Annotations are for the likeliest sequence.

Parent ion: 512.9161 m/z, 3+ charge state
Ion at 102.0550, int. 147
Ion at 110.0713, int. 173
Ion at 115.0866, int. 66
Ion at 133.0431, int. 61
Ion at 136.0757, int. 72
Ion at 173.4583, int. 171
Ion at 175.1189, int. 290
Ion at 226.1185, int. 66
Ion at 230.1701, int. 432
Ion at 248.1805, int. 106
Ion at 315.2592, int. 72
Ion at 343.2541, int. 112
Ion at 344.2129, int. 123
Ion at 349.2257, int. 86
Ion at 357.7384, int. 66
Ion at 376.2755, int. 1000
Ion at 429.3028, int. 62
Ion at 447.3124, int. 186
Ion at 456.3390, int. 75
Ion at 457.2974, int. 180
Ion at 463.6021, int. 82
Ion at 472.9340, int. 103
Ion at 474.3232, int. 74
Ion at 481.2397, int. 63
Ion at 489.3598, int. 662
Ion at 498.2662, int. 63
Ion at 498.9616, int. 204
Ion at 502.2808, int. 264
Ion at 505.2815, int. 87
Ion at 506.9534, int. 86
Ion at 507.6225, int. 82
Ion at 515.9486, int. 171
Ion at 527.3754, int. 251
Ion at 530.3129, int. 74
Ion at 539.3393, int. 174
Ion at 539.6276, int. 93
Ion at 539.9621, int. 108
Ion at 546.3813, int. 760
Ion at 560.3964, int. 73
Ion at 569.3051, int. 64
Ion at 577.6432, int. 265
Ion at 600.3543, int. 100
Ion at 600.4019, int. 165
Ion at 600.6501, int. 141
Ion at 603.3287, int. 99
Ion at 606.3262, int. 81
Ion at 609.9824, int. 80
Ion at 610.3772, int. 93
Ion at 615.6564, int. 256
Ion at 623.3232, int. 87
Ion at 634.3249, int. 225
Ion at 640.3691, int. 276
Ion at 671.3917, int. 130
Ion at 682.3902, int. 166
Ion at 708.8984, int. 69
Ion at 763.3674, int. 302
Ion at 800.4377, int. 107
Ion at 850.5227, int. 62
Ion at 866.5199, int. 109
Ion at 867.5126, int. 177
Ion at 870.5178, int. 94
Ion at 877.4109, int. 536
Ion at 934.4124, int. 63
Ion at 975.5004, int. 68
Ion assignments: [(133.04, "immonium C(cam)"), (175.12, "y(1)"), (230.17, "intact tag"), (344.21, "b(1)"), (429.30, "a(2)"), (457.30, "b(2)"), (502.28, "y(4)"), (603.33, "y(5)"), (934.41, "b(6)")]
Peptide matches:
1. [TMT6plex]-NLC[Carbamidomethyl]SDDTPMVR 0.90
Modifications: a TMT 6/10/11-plex tag on the N-terminus and carbamidomethylation on C3; Formula: C59[13C]4H106N17[15N]O22S2; Calculated mass: 1535.7275 Da; Explained intensity: 15%; Backbone bonds with an ion: 5 of 10; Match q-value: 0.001; Taxon: Homo sapiens; Observed mass: 1535.726 Da

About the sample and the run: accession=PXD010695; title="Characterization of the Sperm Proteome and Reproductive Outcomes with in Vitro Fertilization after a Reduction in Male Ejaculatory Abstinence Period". The material is from Homo sapiens. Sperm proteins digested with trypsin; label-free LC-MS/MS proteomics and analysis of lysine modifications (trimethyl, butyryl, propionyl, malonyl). Recorded for this sample: material: sperm from semen; clinical group: normal. Proteins were proteolysed with trypsin. Spectra were recorded on Orbitrap Fusion using HCD fragmentation.